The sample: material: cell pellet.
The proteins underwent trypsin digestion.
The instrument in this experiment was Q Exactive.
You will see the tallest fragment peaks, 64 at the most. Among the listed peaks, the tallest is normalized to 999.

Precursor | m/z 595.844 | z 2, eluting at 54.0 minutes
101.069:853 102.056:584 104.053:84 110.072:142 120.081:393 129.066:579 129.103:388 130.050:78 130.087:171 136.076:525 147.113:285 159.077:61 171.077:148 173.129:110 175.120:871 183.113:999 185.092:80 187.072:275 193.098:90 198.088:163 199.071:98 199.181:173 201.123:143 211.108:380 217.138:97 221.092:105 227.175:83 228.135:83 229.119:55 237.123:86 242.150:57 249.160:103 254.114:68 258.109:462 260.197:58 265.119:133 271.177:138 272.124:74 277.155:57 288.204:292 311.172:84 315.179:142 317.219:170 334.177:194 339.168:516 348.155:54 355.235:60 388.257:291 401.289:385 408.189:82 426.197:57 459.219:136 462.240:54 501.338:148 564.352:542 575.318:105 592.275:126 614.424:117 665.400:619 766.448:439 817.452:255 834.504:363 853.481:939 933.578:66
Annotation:
ion	m/z
y1 +K	147.11
y2 +I	260.20
y3 +G	317.22
y4 +A	388.26
y5 +I	501.34
y6 +I	614.42
y8 +GY	834.50
y9 +V	933.58
b2 +AG	129.07
b3 +E	258.11
y1-H2O	129.10
y1-NH3	130.09
b4-H2O	339.17
internal IAG	242.15
internal GYI	334.18
internal IIAG	355.24
E immonium	102.06
Y immonium	136.08
Assignment: AGEVGYIIAGIK (firm)
Mods: none
Chemical formula: C55H91N13O16
Theoretical neutral mass: 1189.6707 Da
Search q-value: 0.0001
Neutral mass: 1189.673 Da